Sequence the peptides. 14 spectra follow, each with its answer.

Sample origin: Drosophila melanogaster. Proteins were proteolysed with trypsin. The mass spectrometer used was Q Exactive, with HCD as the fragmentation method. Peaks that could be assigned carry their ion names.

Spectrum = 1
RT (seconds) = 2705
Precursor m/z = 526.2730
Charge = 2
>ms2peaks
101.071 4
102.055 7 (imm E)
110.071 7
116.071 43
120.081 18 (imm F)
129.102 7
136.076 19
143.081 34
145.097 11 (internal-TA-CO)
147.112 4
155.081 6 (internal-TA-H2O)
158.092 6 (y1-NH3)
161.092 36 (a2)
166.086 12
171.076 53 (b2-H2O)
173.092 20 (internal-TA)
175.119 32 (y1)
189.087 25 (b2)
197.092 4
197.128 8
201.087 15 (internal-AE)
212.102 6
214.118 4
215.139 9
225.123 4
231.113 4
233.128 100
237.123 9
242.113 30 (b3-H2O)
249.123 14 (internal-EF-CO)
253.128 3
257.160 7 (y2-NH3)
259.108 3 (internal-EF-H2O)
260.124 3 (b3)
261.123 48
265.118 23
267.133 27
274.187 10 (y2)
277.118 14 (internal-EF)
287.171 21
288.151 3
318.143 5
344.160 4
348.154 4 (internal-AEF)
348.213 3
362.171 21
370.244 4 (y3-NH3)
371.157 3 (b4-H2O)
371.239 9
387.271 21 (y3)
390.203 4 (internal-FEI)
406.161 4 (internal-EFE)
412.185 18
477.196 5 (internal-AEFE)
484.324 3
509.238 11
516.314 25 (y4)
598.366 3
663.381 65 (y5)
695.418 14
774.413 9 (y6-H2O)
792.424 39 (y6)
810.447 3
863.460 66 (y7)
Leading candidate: STAEFEIVR
Confidence: high
PTMs: none
Cleavages seen: 7 of 8
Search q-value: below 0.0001

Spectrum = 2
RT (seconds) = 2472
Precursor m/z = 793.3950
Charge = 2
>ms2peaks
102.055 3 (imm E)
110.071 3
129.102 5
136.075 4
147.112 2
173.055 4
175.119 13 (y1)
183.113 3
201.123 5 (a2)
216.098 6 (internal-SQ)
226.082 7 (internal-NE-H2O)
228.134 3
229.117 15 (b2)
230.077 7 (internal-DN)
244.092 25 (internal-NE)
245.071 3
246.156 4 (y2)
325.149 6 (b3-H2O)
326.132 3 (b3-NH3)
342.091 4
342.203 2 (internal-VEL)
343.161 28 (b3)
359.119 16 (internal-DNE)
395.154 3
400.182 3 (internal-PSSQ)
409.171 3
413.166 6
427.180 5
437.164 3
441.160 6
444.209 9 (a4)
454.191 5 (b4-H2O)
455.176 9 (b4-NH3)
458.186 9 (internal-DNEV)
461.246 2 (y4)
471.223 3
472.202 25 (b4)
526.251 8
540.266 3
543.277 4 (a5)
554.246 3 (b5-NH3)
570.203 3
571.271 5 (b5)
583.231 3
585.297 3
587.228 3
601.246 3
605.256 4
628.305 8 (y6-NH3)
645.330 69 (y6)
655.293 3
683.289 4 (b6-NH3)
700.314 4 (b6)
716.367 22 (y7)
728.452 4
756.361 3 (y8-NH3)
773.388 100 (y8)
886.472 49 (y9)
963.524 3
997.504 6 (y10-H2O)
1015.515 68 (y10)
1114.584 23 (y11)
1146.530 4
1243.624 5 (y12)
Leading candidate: LDNEVELGAPSSQAR
Confidence: high
PTMs: none
Cleavages seen: 11 of 14
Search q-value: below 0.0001

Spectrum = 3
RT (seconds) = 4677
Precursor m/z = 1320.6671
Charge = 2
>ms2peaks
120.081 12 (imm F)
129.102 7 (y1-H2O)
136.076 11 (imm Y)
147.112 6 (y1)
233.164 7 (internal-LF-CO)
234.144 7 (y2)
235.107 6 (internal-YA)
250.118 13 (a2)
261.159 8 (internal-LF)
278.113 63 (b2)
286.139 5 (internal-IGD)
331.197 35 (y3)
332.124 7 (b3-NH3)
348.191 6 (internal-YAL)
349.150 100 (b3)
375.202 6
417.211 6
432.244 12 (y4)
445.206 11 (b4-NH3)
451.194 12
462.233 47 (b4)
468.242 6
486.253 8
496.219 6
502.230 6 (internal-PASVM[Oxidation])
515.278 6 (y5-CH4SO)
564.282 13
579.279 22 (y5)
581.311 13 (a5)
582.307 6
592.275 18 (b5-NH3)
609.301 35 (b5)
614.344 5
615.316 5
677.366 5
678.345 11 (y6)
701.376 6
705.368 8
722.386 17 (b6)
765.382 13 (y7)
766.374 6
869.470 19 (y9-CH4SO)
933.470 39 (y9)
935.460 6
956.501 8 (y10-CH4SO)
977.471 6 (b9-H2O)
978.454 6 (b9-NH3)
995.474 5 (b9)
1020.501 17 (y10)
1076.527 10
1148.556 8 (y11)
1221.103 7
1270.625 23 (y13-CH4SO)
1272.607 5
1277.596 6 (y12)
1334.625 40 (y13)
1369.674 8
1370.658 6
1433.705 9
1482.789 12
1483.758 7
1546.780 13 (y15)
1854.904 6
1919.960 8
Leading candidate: NYALFIGDTVLVGEQSPASVM[Oxidation]TPSK
Confidence: high
PTMs: oxidation on M21
Cleavages seen: 19 of 24
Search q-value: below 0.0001

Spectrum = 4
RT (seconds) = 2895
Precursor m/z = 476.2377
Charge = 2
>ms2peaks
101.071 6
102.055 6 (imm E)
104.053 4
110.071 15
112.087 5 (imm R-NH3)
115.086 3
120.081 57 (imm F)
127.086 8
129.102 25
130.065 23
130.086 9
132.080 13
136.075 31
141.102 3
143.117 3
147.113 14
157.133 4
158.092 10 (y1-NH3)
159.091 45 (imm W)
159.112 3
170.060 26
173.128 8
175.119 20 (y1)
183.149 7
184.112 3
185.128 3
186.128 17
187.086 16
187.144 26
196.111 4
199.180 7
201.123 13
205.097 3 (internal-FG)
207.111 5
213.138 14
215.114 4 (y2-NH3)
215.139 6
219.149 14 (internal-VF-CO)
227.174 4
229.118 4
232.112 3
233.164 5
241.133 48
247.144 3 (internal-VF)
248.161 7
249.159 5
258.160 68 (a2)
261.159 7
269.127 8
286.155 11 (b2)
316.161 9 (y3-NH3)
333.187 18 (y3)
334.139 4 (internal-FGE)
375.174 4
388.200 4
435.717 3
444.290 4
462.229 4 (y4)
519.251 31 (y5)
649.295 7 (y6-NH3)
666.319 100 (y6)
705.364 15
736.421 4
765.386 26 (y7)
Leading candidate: WVFGETGR
Confidence: high
PTMs: none
Cleavages seen: 6 of 7
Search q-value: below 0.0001

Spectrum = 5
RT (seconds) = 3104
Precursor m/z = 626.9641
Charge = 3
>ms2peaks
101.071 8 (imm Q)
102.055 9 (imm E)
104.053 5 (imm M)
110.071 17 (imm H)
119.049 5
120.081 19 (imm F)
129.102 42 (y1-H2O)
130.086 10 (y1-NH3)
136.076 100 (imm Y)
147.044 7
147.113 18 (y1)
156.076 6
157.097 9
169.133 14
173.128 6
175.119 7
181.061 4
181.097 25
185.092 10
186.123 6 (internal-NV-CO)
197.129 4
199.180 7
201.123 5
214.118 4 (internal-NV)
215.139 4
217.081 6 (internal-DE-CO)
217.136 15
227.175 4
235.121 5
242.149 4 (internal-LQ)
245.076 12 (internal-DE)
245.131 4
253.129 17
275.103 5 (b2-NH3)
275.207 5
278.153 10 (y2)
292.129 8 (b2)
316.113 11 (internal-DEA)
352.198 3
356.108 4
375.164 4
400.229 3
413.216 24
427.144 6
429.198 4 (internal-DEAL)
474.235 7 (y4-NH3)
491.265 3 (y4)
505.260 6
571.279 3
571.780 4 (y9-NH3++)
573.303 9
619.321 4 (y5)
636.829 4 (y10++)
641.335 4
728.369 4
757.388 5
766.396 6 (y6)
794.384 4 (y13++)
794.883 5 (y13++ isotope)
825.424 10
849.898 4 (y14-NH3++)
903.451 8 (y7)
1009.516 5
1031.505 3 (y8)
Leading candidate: YQDEALQQHFQNVMK
Confidence: high
PTMs: none
Cleavages seen: 9 of 14
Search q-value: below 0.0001

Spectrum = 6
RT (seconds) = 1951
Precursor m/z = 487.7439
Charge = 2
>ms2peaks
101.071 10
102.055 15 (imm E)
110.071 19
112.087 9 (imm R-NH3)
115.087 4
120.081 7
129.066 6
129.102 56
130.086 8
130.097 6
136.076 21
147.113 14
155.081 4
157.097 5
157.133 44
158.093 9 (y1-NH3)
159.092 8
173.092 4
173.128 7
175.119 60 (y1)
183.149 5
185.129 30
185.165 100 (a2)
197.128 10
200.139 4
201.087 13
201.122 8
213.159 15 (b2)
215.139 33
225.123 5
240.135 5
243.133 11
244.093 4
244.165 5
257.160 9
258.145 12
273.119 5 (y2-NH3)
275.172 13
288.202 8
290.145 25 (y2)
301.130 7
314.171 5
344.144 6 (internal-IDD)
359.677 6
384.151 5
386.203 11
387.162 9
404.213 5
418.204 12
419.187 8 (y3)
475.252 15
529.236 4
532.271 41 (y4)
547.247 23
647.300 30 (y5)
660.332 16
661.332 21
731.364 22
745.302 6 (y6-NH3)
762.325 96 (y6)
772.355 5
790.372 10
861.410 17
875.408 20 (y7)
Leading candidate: VIDDIEDR
Confidence: high
PTMs: none
Cleavages seen: 7 of 7
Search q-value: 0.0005

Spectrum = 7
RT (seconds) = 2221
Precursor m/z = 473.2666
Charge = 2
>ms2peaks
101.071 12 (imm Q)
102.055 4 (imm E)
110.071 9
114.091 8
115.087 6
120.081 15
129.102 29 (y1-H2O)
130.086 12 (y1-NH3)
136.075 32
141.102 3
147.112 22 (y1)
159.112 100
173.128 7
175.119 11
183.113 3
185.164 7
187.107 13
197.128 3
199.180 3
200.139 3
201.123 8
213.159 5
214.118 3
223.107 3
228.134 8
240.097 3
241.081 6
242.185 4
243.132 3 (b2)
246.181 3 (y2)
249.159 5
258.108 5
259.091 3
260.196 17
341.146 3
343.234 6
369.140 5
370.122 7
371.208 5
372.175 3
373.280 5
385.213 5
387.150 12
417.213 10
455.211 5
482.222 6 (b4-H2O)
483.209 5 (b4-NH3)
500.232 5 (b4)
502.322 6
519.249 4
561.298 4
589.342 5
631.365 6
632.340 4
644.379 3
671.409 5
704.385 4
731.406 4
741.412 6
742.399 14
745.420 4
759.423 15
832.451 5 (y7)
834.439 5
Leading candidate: LEQELSVK
Confidence: fairly high
Also possible: LAGSLDELK [very low]
Another sequence also explains some of the peaks.
PTMs: none
Cleavages seen: 5 of 7
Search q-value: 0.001

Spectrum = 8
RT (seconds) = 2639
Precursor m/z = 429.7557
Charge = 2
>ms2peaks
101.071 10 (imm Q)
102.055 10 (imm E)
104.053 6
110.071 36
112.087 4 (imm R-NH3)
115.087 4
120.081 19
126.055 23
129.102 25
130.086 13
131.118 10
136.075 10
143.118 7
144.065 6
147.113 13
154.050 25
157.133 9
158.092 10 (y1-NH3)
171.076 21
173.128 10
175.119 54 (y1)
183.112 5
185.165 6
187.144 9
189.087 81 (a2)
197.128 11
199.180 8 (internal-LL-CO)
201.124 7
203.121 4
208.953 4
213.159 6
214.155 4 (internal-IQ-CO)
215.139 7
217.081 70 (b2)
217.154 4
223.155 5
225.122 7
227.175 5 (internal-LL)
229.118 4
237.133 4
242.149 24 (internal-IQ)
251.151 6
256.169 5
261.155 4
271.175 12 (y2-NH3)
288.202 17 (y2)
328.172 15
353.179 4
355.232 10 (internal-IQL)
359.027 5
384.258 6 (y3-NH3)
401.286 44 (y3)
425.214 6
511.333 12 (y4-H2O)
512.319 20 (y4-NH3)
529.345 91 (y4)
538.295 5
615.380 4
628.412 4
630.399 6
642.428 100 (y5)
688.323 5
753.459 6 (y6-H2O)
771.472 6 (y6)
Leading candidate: SEIQLLR
Confidence: high
PTMs: none
Cleavages seen: 6 of 6
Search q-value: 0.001

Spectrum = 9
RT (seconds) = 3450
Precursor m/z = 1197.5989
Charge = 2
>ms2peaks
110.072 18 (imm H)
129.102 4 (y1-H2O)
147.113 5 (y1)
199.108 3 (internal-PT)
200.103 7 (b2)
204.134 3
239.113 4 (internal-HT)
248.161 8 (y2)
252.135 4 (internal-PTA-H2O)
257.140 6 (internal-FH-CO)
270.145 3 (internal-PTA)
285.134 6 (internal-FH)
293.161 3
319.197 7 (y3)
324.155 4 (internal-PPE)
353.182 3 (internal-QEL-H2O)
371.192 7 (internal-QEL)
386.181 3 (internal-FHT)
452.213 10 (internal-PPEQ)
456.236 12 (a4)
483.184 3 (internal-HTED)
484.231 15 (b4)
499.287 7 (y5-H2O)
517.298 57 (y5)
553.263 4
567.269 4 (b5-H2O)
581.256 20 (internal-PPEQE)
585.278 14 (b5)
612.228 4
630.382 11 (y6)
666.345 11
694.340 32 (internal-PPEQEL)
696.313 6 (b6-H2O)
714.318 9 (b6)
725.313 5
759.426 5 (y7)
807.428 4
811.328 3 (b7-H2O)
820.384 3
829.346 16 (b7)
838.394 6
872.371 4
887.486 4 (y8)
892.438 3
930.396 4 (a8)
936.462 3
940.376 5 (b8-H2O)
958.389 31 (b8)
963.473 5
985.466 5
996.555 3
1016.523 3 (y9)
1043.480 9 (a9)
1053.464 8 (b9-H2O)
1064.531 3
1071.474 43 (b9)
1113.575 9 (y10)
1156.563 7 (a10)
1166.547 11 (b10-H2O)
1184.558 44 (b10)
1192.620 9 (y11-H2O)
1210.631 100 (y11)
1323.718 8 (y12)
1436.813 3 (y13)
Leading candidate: AQFHTEDELLPPEQELPTATK
Confidence: high
PTMs: none
Cleavages seen: 17 of 20
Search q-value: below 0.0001

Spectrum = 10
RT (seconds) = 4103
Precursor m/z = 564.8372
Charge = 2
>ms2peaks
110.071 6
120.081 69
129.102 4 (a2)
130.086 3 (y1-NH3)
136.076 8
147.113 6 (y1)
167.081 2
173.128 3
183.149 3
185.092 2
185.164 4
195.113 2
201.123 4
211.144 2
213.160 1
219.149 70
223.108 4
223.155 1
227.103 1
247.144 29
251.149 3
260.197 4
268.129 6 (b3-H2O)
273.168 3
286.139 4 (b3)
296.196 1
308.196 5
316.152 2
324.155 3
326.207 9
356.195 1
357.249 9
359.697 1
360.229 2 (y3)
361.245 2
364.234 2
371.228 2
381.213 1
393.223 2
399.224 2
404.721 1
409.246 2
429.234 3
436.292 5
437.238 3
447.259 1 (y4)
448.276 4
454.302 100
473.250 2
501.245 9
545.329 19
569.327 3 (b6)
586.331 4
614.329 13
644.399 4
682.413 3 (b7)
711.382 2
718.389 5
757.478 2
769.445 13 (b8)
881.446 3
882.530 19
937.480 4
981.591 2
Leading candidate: GVEVLALSVNK
Confidence: fairly high
PTMs: none
Cleavages seen: 5 of 10
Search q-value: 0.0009

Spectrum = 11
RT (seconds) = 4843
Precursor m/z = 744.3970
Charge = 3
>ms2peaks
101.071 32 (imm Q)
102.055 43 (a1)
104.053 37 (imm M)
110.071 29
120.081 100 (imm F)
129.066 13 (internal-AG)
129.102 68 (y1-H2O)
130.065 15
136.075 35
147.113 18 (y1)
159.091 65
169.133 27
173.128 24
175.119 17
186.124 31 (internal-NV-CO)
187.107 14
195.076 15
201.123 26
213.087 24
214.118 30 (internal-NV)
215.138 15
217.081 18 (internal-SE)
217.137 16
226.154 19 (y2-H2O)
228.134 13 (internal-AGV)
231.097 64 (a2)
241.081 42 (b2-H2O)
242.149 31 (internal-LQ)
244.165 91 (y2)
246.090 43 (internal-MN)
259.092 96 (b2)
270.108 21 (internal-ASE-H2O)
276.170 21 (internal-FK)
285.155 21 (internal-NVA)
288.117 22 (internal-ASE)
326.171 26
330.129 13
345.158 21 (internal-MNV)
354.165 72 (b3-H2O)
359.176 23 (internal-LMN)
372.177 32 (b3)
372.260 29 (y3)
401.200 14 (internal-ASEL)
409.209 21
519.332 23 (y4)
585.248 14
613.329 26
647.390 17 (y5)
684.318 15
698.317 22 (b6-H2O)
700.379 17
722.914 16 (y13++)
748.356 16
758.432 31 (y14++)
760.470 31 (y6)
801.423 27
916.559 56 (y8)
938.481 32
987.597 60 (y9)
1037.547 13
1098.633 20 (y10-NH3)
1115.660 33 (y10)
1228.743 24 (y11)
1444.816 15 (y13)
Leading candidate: EELMNVASELQAGVLQFKPK
Confidence: high
PTMs: none
Cleavages seen: 14 of 19
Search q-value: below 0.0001

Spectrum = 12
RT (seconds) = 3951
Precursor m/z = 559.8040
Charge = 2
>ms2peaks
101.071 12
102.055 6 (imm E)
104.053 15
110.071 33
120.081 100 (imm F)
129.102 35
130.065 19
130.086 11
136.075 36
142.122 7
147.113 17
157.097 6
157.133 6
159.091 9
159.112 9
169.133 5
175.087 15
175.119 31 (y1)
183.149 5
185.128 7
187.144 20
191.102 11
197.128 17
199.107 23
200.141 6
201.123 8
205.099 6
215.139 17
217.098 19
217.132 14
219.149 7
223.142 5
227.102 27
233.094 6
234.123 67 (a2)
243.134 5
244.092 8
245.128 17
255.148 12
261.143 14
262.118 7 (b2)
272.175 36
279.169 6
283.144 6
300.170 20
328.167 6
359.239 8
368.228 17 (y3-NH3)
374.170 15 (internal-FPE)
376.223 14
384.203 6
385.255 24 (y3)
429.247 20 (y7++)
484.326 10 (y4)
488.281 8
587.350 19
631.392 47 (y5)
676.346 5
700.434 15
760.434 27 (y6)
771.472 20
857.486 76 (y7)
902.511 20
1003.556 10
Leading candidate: NFPEFVPLR
Confidence: high
PTMs: none
Cleavages seen: 6 of 8
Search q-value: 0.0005

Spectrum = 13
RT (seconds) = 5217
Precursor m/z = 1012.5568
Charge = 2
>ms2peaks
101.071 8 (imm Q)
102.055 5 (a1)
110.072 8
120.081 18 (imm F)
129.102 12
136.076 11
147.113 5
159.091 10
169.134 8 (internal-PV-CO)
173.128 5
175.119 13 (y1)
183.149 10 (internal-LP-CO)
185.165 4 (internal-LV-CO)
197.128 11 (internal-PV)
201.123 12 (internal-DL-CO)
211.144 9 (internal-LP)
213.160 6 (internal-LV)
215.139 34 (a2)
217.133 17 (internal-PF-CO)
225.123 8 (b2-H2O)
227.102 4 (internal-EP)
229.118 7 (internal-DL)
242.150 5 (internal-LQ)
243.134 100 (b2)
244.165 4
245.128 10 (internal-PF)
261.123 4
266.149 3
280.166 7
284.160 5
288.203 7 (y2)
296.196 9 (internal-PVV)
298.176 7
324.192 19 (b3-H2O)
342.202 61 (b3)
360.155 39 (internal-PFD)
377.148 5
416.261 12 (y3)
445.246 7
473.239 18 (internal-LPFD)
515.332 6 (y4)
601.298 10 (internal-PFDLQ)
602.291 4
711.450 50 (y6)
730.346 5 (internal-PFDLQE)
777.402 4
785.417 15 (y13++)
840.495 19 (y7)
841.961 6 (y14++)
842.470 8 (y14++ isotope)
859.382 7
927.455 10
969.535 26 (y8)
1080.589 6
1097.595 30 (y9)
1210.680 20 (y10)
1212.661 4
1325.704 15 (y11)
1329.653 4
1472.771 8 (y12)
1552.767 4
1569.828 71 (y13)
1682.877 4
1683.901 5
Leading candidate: ELVLPFDLQEEPVVQLR
Confidence: high
PTMs: none
Cleavages seen: 14 of 16
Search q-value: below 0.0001

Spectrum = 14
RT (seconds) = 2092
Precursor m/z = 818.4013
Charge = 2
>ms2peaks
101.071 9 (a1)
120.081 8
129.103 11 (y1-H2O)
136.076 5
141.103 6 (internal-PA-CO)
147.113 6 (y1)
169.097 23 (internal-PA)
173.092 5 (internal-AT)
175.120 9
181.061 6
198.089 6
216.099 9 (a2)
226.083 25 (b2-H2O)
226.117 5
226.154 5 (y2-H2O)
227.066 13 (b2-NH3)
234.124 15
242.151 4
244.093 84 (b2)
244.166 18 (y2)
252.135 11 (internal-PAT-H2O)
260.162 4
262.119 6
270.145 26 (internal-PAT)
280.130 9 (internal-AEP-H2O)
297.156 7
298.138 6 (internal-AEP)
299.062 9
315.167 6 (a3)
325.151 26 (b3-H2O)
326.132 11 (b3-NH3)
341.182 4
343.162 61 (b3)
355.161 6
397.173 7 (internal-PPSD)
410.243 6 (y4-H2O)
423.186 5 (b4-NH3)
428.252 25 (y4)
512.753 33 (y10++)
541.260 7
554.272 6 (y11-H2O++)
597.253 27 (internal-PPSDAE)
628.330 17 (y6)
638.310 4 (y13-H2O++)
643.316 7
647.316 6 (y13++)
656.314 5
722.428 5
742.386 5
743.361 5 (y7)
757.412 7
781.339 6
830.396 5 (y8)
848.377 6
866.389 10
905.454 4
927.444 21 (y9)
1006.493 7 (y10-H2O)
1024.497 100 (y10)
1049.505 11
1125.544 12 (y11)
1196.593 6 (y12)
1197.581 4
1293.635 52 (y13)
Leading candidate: QDVPATPPSDAEPSPK
Confidence: fairly high
PTMs: none
Cleavages seen: 12 of 15
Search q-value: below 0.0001